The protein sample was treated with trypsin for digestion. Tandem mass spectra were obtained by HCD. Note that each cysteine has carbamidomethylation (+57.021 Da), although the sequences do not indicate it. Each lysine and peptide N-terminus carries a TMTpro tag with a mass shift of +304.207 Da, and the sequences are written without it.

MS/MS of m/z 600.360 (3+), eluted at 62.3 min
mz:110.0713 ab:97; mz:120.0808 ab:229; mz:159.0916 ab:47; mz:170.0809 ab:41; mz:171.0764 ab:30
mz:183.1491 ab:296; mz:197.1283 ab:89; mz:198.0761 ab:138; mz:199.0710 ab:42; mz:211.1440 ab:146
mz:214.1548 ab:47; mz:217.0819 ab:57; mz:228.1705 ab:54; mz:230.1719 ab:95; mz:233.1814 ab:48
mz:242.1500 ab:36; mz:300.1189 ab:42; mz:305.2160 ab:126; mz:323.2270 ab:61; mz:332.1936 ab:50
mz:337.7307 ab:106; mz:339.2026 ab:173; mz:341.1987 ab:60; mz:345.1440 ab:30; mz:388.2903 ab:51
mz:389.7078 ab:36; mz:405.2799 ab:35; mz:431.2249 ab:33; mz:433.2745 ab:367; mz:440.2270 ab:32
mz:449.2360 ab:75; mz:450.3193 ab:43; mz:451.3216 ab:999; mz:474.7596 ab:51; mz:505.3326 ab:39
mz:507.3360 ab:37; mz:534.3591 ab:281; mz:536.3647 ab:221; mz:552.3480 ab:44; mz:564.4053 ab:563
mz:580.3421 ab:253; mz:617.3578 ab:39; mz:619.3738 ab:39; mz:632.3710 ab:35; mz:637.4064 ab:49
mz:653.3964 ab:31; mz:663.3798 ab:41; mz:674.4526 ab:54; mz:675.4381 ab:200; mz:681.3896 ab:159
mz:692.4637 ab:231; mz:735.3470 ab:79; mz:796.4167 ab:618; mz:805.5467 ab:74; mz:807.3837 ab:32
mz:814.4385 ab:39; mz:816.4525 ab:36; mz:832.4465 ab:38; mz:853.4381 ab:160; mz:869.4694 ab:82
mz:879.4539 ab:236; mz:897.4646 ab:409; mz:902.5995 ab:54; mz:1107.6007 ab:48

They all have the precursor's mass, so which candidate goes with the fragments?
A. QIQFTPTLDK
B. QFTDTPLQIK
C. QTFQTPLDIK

B.

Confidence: high
Ions assigned: 451.3216 -> y_1, 796.4167 -> b_4, 564.4053 -> y_2, 897.4646 -> b_5, 433.2745 -> b_1, 183.1491 -> internal-PL-CO, 580.3421 -> b_2, 879.4539 -> b_5-H2O, 692.4637 -> y_3, 120.0808 -> F immonium, 675.4381 -> y_3-NH3, 339.2026 -> internal-PLQ, 681.3896 -> b_3, 211.1440 -> internal-PL, 305.2160 -> tag ion, 869.4694 -> a_5, 805.5467 -> y_4, 217.0819 -> internal-TD, 674.4526 -> y_3-H2O, 902.5995 -> y_5, 1107.6007 -> b_7, 214.1548 -> internal-LQ-CO, 552.3480 -> a_2, 199.0710 -> internal-TD-H2O, 663.3798 -> b_3-H2O, 242.1500 -> internal-LQ, 405.2799 -> a_1, 653.3964 -> a_3